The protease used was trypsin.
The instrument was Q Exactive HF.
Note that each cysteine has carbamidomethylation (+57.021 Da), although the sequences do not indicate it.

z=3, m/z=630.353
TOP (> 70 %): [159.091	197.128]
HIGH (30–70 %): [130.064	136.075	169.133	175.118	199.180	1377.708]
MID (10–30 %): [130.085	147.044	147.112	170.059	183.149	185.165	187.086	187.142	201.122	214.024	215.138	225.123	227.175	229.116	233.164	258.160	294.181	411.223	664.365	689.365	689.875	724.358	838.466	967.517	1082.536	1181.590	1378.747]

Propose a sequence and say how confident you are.
1) ILWVPVVDEWNLLHR (0.99)

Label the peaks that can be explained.
| m/z | ion |
|---|---|
| 159.091 | Imm-W |
| 197.128 | int. VP |
| 169.133 | int. VP-28 |
| 199.180 | a2 |
| 175.118 | y1 |
| 1377.708 | y11 |
| 227.175 | b2 |
| 411.223 | y6-17^2 |
| 1181.590 | y9 |
| 838.466 | y6 |
| 689.365 | y11^2 |
| 967.517 | y7 |
| 1082.536 | y8 |

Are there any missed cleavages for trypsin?
No missed cleavages.